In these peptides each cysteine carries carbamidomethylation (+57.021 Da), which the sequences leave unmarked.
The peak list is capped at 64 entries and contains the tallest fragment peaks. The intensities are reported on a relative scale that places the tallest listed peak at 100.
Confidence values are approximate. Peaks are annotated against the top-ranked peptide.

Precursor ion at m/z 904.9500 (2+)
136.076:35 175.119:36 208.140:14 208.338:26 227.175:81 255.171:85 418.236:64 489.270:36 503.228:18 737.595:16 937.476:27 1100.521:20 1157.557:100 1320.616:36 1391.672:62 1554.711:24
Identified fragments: y1 at 175.119, y8 at 937.476, y9 at 1100.521, y10 at 1157.557, y11 at 1320.616, y12 at 1391.672, y13 at 1554.711, b2 at 255.171, b3 at 418.236, b4 at 489.270, a2 at 227.175, Y immonium at 136.076
Peptide call: [Acetyl]-VLYAYGYYTGEPSKR (strong, 85%)
PTMs: acetylation on the N-terminus | Theoretical neutral mass: 1807.8781 Da | Matched intensity: 89% | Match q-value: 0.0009 | Protein's organism: Homo sapiens | Observed mass: 1807.885 Da

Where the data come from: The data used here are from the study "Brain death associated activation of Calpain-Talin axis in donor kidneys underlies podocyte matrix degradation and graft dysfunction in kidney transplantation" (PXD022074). Taxonomy: Homo sapiens. Sample conditions: run type: fraction series; material: kidney cortex biopsy, pooled; fraction: gel slice 22. Digestion protease: trypsin. Data acquired on Q Exactive HF.